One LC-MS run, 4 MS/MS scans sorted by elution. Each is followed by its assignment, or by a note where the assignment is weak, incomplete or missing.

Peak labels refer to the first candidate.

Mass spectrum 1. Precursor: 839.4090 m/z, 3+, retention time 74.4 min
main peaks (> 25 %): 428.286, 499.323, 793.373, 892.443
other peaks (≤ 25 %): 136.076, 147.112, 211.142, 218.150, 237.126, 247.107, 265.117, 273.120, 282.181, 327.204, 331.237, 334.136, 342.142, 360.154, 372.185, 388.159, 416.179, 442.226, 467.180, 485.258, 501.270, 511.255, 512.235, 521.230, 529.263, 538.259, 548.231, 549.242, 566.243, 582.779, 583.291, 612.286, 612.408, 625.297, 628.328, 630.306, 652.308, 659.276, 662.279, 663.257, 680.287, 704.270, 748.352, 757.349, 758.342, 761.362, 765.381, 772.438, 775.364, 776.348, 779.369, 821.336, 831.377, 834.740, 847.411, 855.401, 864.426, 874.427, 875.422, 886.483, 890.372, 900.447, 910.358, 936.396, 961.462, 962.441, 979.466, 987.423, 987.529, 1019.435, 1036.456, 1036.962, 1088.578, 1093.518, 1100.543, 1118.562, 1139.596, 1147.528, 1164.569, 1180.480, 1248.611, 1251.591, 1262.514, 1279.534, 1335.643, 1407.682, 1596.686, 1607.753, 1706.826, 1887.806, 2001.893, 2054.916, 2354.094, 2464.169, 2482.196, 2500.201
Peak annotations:
y1: 147.112
y2: 218.150
y3: 331.237
y4: 428.286
y5: 499.323
y6: 612.408
y7: 772.438
y8: 886.483
y9: 987.529
y10: 1088.578
y11: 1248.611
y12: 1335.643
y15: 1607.753
y16: 1706.826
b2: 265.117
b4: 467.180
y9-H2O(2+): 485.258
b2-H2O: 247.107
b3-H2O: 334.136
a2: 237.126
internal PL: 211.142
internal SNA: 273.120
internal LAP: 282.181
internal SNAS: 360.154
internal VSNA: 372.185
immonium Y: 136.076
Best match: YTSDIDIVSNASC(+57.02)TTNC(+57.02)LAPLAK picked at isotope +2
ID confidence: 90%
Could also be: none close
Chemical formula: C105H172N28O39S2; Monoisotopic mass: 2513.1778 Da; Share of listed intensity explained: 51%; Bonds covered: 16 of 22

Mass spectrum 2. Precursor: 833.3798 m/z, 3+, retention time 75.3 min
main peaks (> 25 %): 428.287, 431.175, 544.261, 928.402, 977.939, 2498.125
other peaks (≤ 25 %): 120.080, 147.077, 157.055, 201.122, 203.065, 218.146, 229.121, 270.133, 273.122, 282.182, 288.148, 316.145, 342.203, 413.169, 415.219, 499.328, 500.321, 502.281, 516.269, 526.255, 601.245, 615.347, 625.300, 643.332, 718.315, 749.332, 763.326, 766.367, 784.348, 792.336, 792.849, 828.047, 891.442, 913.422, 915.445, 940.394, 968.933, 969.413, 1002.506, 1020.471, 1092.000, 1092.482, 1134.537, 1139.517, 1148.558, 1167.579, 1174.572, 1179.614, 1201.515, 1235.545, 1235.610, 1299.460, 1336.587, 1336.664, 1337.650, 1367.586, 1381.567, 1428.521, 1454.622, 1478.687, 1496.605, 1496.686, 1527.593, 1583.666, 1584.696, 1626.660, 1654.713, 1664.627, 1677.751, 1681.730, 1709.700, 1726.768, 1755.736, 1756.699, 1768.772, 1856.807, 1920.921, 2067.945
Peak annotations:
y2: 218.146
y4: 428.287
y5: 499.328
y7: 1020.471
y8: 1134.537
y12: 1583.666
y12(2+): 792.336
y13: 1654.713
y14: 1768.772
y15(2+): 928.402
y16(2+): 977.939
y17: 2067.945
y18(2+): 1092.000
b2: 203.065
b3: 316.145
b4: 431.175
b5: 544.261
b6: 643.332
b9: 915.445
y2-NH3: 201.122
y16-H2O(2+): 968.933
y16-NH3(2+): 969.413
y19-H2O(2+): 1139.517
b4-H2O: 413.169
b5-H2O: 526.255
a5: 516.269
parent: 2498.125
internal LAP: 282.182
internal IDI: 342.203
internal DIVS: 415.219
Best match: SDIDIVSNASC(+57.02)TTNC(+305.07)LAPLAK
ID confidence: 70%
Could also be: SDLDIVSNASC(+57.02)TTNC(+305.07)LAPLAK [15%]

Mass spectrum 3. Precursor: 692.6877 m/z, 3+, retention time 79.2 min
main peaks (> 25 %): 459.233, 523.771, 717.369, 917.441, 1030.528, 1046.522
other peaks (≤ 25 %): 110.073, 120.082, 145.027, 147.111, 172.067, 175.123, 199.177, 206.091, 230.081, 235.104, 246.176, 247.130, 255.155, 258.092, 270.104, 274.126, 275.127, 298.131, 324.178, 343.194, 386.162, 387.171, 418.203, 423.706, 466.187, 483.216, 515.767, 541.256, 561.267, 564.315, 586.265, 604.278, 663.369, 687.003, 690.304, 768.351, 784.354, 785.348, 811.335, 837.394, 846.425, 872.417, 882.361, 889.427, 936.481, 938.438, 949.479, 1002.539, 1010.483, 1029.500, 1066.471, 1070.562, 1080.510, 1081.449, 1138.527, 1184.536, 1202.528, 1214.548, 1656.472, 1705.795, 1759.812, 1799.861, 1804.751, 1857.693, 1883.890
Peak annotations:
y1: 147.111
y2: 246.176
y5: 564.315
y9: 949.479
y10: 1046.522
y10(2+): 523.771
b2: 275.127
b5: 604.278
b6: 717.369
b7: 846.425
b7(2+): 423.706
b8: 917.441
b8(2+): 459.233
b9: 1030.528
b9(2+): 515.767
y3-NH3: 343.194
y10-NH3: 1029.500
b3-H2O: 386.162
b5-H2O: 586.265
a2: 247.130
a9: 1002.539
parent-NH3(3+): 687.003
internal PGDNV: 483.216
immonium H: 110.073
immonium F: 120.082
Best match: HHESLLEALPGDNVGFNVK
ID confidence: 99%
Could also be: none close
Chemical formula: C92H142N26O29; Monoisotopic mass: 2075.0436 Da; Share of listed intensity explained: 66%; Bonds covered: 10 of 18; Termini: one end was not made by the enzyme

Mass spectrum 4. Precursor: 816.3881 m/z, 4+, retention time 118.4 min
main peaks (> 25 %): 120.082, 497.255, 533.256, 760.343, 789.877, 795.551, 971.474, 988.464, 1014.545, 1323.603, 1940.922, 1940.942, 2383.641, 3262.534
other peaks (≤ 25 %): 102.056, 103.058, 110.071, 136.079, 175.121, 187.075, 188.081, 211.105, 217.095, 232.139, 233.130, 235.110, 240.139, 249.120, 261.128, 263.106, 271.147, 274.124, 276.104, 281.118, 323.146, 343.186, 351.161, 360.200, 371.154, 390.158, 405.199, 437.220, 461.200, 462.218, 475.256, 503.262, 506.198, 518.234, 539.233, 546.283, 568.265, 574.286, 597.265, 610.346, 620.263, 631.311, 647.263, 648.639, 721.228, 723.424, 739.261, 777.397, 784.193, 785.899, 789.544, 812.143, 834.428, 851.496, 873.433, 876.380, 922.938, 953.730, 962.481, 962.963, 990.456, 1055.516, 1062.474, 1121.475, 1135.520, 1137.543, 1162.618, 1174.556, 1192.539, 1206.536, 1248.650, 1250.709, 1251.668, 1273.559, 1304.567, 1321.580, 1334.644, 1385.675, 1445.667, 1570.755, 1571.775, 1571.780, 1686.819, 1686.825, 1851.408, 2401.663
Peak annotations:
y1: 175.121
y2: 232.139
y3: 360.200
y4: 497.255
y5: 610.346
y6: 723.424
y7: 851.496
y8: 1014.545
y10: 1248.650
y13(2+): 785.899
y17: 1940.942
y20(2+): 1137.543
b5: 574.286
b6: 631.311
b7: 760.343
b8: 873.433
b9: 988.464
b10: 1135.520
b11: 1192.539
b12: 1321.580
y13-NH3(2+): 777.397
b11-H2O: 1174.556
internal GQH: 323.146
internal PGTN(+0.98): 371.154
internal PYEA: 461.200
internal PYEAGE: 647.263
immonium E: 102.056
immonium H: 110.071
immonium F: 120.082
Best match: LPYEAGEIDFGEPGTN(+0.98)GQHSFYQLIHQGR picked at isotope +1
ID confidence: 85%
Could also be: none close
Chemical formula: C146H209N39O47; Monoisotopic mass: 3260.5163 Da; Share of listed intensity explained: 37%; Bonds covered: 18 of 28

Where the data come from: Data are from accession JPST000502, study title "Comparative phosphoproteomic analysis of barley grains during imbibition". Sample details: organism: Hordeum vulgare; strain: Golden Promise; material: embryo; extract: phosphopeptide enrichment (HAMMOC, titania). Proteins were subjected to digestion with trypsin. Acquisition instrument: TripleTOF 5600.